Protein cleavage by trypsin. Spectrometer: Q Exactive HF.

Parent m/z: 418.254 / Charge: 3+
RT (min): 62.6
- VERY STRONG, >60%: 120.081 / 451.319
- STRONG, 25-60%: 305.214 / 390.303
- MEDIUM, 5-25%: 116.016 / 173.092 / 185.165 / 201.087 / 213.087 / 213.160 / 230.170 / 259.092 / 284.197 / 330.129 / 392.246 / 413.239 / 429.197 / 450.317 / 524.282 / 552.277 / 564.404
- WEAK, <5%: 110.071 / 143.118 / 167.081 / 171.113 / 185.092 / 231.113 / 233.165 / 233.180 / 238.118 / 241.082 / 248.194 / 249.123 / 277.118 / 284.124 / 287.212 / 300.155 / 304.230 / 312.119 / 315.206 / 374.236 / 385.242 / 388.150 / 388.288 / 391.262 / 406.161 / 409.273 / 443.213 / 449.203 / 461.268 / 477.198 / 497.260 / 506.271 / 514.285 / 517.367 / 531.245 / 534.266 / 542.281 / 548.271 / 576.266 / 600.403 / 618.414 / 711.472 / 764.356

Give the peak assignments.
451.319 = y1+; 564.404 = y2+; 711.472 = y3+; 213.160 = b2+; 284.197 = b3+; 413.239 = b4+; 542.281 = b5+; 185.165 = a2+; 385.242 = a4+; 514.285 = a5+; 143.118 = int. VA-CO; 171.113 = int. VA; 173.092 = int. AE-CO; 201.087 = int. AE; 241.082 = int. EE-H2O; 249.123 = int. EF-CO; 259.092 = int. EE; 277.118 = int. EF; 300.155 = int. VAE; 312.119 = int. AEE-H2O; 330.129 = int. AEE; 388.150 = int. EEF-H2O; 406.161 = int. EEF; 429.197 = int. VAEE; 477.198 = int. AEEF; 120.081 = F immonium; 305.214 = tag ion

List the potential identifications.
IVAEEFLK[TMTpro]
ID confidence: 0.99
Competing matches: none found